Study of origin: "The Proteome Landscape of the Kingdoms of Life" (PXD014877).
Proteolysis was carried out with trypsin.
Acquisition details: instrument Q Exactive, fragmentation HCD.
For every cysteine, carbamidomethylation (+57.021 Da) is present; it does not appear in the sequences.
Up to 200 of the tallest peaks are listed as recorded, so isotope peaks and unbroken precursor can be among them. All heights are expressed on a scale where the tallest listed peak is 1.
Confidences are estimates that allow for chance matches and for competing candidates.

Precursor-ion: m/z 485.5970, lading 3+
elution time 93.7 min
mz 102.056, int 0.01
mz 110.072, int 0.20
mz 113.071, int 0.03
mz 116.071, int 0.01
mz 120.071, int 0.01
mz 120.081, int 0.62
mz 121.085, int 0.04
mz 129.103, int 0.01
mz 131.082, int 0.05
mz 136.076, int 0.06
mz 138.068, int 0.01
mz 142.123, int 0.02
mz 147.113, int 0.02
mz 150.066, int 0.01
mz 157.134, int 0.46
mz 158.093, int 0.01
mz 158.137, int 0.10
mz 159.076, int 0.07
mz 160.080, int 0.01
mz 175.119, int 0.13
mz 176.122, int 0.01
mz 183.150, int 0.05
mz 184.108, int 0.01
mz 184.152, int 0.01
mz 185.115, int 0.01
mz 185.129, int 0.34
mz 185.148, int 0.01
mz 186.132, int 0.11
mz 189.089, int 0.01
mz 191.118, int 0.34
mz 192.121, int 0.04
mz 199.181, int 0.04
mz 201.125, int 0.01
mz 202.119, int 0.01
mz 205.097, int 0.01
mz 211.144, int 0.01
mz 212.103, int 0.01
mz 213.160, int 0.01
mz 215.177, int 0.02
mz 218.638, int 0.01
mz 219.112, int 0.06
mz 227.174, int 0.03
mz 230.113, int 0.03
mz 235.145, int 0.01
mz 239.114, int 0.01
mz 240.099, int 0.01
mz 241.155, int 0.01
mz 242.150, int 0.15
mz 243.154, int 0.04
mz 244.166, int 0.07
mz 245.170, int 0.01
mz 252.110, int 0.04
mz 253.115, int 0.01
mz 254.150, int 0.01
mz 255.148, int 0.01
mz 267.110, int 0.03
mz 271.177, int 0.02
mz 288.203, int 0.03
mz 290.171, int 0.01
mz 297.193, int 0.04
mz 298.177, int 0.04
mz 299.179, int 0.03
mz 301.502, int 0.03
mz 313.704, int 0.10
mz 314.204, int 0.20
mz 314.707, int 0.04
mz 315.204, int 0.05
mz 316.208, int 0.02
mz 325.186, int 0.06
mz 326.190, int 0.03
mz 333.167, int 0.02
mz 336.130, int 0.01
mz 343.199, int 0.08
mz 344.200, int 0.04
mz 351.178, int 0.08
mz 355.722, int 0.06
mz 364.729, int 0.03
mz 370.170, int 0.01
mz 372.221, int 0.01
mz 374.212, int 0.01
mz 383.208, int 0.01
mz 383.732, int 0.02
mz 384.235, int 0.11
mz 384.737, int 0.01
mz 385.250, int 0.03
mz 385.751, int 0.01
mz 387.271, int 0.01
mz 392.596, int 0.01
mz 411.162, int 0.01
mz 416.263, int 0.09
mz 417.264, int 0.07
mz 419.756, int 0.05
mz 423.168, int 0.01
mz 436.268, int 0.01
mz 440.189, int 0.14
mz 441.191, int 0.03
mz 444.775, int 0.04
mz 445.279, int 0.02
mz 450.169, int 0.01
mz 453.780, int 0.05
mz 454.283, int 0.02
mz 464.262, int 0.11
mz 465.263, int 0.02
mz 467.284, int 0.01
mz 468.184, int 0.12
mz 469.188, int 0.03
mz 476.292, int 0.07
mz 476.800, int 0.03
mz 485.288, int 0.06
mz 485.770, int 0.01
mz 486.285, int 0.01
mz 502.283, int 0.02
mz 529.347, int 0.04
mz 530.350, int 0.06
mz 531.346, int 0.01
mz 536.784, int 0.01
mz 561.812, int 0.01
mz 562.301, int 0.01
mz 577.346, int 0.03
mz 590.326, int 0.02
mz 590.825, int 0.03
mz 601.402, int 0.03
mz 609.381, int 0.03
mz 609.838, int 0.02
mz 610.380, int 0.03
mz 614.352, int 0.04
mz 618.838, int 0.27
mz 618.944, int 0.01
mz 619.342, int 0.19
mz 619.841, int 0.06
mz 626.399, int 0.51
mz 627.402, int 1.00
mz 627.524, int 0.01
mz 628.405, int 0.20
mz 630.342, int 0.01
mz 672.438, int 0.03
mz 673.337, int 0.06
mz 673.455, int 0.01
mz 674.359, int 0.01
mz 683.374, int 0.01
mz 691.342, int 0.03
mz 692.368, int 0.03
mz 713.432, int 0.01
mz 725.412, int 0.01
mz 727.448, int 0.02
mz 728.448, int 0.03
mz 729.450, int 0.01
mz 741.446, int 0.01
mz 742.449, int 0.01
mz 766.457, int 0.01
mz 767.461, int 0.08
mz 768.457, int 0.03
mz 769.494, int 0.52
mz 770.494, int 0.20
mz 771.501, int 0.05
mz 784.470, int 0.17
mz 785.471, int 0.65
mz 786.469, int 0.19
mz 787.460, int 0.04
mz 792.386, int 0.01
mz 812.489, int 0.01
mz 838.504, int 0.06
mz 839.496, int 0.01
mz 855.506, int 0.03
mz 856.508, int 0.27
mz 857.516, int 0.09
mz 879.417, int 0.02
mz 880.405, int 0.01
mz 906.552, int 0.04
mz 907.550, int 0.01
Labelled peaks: {"102.056": "Imm-E", "110.072": "Imm-H", "120.081": "Imm-F", "121.085": "Imm-F 13C", "158.093": "y1-NH3+", "175.119": "y1+", "176.122": "y1+ 13C", "191.118": "a2+", "192.121": "a2+ 13C", "219.112": "b2+", "271.177": "y2-NH3+", "288.203": "y2+", "385.250": "y7++", "385.751": "y7++ 13C", "387.271": "y3+", "411.162": "int GSEH", "444.775": "y8-H2O++", "445.279": "y8-H2O++ 13C", "453.780": "y8++", "454.283": "y8++ 13C", "561.812": "y10++", "590.326": "y11++", "601.402": "y5+", "609.838": "y12-H2O++", "618.838": "y12++", "619.342": "y12++ 13C", "619.841": "y12++ 13C2", "672.438": "y6+", "683.374": "y13-H2O++", "692.368": "y13++", "769.494": "y7+", "770.494": "y7+ 13C", "771.501": "y7+ 13C2", "906.552": "y8+", "907.550": "y8+ 13C"}
Plausible peptides:
#1 AFGGSEHPATLVLR (0.99)
Modifications: none
Chemical formula: C65H103N19O19
Monoisotopic mass: 1453.7678 Da
Mass error: +1.0 ppm
Cleavages seen: 11 of 13
Measured neutral mass: 1453.769 Da
Residues the ladder does not order: S5-E6, T10-L11